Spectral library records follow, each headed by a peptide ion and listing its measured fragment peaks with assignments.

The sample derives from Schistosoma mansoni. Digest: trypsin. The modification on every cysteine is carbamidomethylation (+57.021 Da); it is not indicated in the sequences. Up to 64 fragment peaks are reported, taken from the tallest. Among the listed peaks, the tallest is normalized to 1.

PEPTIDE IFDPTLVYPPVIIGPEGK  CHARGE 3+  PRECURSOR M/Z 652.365
136.074 / 1.00 = imm Y, 147.113 / 0.08 = y1, 153.747 / 0.04, 155.082 / 0.06 = int(GP)
159.092 / 0.09, 169.134 / 0.19 = int(PV-CO), 171.113 / 0.12 = int(IG), 173.128 / 0.11
175.119 / 0.10, 181.097 / 0.12 = int(PT-H2O), 183.113 / 0.04, 183.150 / 0.06
187.107 / 0.05 = y2-NH3, 194.590 / 0.04, 197.129 / 0.22 = int(PV), 199.108 / 0.07 = int(PT)
199.180 / 0.05, 201.124 / 0.05, 204.135 / 0.18 = y2, 212.102 / 0.04
215.139 / 0.05 = int(TL), 217.134 / 0.05, 227.102 / 0.06 = int(PE), 231.098 / 0.04
233.164 / 0.16 = a2, 261.160 / 0.06 = b2, 294.181 / 0.28 = int(PPV), 296.125 / 0.06
310.212 / 0.12 = int(PVI), 312.193 / 0.09 = int(PTL), 319.307 / 0.05, 367.300 / 0.05
383.266 / 0.10 = int(VIIG), 391.965 / 0.21, 392.002 / 0.24, 392.054 / 0.06
407.267 / 0.12 = int(PPVI), 411.259 / 0.07 = int(PTLV), 430.231 / 0.06 = y4, 431.264 / 0.06
436.956 / 0.06, 487.252 / 0.44 = y5, 520.351 / 0.06 = int(PPVII), 526.288 / 0.08
588.434 / 0.07, 600.336 / 0.41 = y6, 607.557 / 0.06, 649.841 / 0.07
666.398 / 0.08, 673.358 / 0.09, 687.372 / 0.23 = b6, 713.419 / 0.24 = y7
721.123 / 0.08, 780.884 / 0.07, 786.434 / 0.09 = b7, 812.623 / 0.07
889.184 / 0.07, 909.540 / 0.69 = y9, 1006.594 / 0.59 = y10, 1169.654 / 0.10 = y11
1303.673 / 0.10, 1469.223 / 0.10, 1567.683 / 0.33, 1830.000 / 0.12
Conf.: 0.99

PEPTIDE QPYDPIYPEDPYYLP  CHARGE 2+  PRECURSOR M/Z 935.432
129.102 / 0.07, 136.076 / 1.00 = imm Y, 147.113 / 0.03, 183.149 / 0.22
185.092 / 0.07, 208.108 / 0.03 = b2-H2O, 211.144 / 0.03 = y2-H2O, 227.103 / 0.04 = int(PE)
229.154 / 0.21 = y2, 233.128 / 0.34 = int(PY-CO), 249.160 / 0.07, 261.124 / 0.30 = int(PY)
274.122 / 0.10, 279.098 / 0.06 = int(YD), 303.504 / 0.03, 324.119 / 0.04 = int(PED-H2O)
342.129 / 0.66 = int(PED), 374.208 / 0.06 = y3-H2O, 376.149 / 0.15 = int(PYD), 395.341 / 0.11
396.192 / 0.04, 424.186 / 0.28 = int(PYY), 426.181 / 0.04, 439.183 / 0.12 = int(PEDP)
444.192 / 0.03, 486.197 / 0.17 = b4-H2O, 487.181 / 0.30 = b4-NH3, 502.267 / 0.08
504.211 / 0.04 = b4, 505.192 / 0.20 = int(YPED), 511.219 / 0.04, 574.250 / 0.19
584.235 / 0.28 = b5-NH3, 586.289 / 0.03 = int(PYDPI), 602.245 / 0.20 = int(PEDPY), 652.298 / 0.03
669.325 / 0.34, 696.336 / 0.10 = b6-H2O, 697.318 / 0.45 = b6-NH3, 706.921 / 0.03
714.346 / 0.14 = b6, 715.334 / 0.14 = int(PIYPED), 737.311 / 0.09, 749.350 / 0.04 = y6-H2O
765.308 / 0.17 = int(PEDPYY), 776.346 / 0.06, 859.400 / 0.22 = b7-H2O, 860.391 / 0.27
877.408 / 0.99 = b7, 889.430 / 0.04, 893.367 / 0.03, 975.448 / 0.03 = y8-H2O
1085.487 / 0.03 = b9-H2O, 1094.297 / 0.03, 1103.517 / 0.03, 1200.513 / 0.29 = b10-H2O
1218.530 / 0.61 = b10, 1295.688 / 0.20, 1296.218 / 0.03, 1297.681 / 0.03
1460.639 / 0.04 = b12-H2O, 1478.638 / 0.03 = b12, 1581.242 / 0.14, 1581.496 / 0.12
Conf.: 0.99

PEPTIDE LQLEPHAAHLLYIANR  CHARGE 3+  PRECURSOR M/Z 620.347
129.102 / 0.59, 130.086 / 0.22, 131.118 / 0.17, 136.075 / 0.30 = imm Y
147.112 / 0.33, 175.119 / 0.27 = y1, 181.061 / 0.12, 183.113 / 0.10
183.149 / 0.10, 197.128 / 0.11, 199.071 / 0.11, 199.180 / 0.10
201.123 / 0.30, 215.139 / 0.59, 225.123 / 0.12 = b2-NH3, 227.067 / 0.11
227.102 / 0.16, 229.118 / 0.21, 235.119 / 0.31, 242.149 / 0.28 = b2
243.133 / 0.34, 258.090 / 0.11, 260.197 / 0.23, 287.098 / 0.13
326.172 / 0.15, 342.130 / 0.11, 358.162 / 0.14, 373.280 / 0.09
417.200 / 0.10 = int(HAAH), 441.197 / 0.17, 444.317 / 0.15, 473.285 / 0.10 = y4
512.234 / 0.26, 517.272 / 0.75, 559.346 / 0.14, 625.320 / 0.14
627.257 / 0.22, 636.344 / 0.29 = y5, 645.368 / 0.22, 658.414 / 0.17
663.336 / 0.10, 740.340 / 0.15, 749.430 / 0.33 = y6, 787.453 / 0.15
794.427 / 0.29, 815.471 / 0.47, 823.482 / 0.11, 862.515 / 0.25 = y7
884.506 / 1.00, 886.510 / 0.40, 899.483 / 0.24, 922.525 / 0.33
999.555 / 0.43 = y8, 1000.570 / 0.18, 1070.611 / 0.36 = y9, 1113.629 / 0.12
1141.648 / 0.36 = y10, 1206.670 / 0.35 = b11-NH3, 1273.669 / 0.13, 1278.711 / 0.24 = y11
1321.686 / 0.36, 1375.769 / 0.38 = y12, 1420.738 / 0.10, 1491.757 / 0.14
Conf.: 0.99

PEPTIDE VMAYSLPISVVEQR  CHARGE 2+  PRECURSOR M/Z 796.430
120.081 / 0.01, 129.102 / 0.01, 136.076 / 0.08 = imm Y, 155.118 / 0.07
175.119 / 0.03 = y1, 183.150 / 0.02 = int(LP-CO), 203.121 / 0.10 = a2, 207.113 / 0.02 = int(AY-CO)
211.144 / 0.02 = int(LP), 217.137 / 0.01, 231.116 / 0.13 = b2, 235.108 / 0.02 = int(AY)
249.159 / 0.02, 251.102 / 0.01 = int(YS), 282.181 / 0.04, 298.177 / 0.01 = int(SLP)
302.153 / 0.08 = b3, 303.177 / 0.06 = y2, 304.129 / 0.04 = int(AYS-H2O), 322.140 / 0.03 = int(AYS)
346.177 / 0.01, 353.220 / 0.01, 366.148 / 0.01 = int(MAY), 370.216 / 0.01
371.175 / 0.02, 379.233 / 0.02, 385.190 / 0.03, 385.255 / 0.01
397.246 / 0.01 = int(PISV), 403.200 / 0.01, 405.163 / 0.02, 413.222 / 0.04
417.214 / 0.02, 432.221 / 0.02 = y3, 435.170 / 0.02, 437.223 / 0.01
484.259 / 0.03, 502.270 / 0.01, 531.290 / 0.03 = y4, 548.254 / 0.01
630.356 / 0.02 = y5, 717.391 / 0.07 = y6, 765.377 / 0.01, 828.460 / 0.02
830.476 / 0.03 = y7, 909.519 / 0.02 = y8-H2O, 910.503 / 0.04 = y8-NH3, 927.527 / 1.00 = y8
991.521 / 0.02, 1040.610 / 0.13 = y9, 1127.642 / 0.26 = y10, 1163.622 / 0.01
1290.708 / 0.12 = y11, 1361.746 / 0.14 = y12, 1604.735 / 0.01
Conf.: 0.99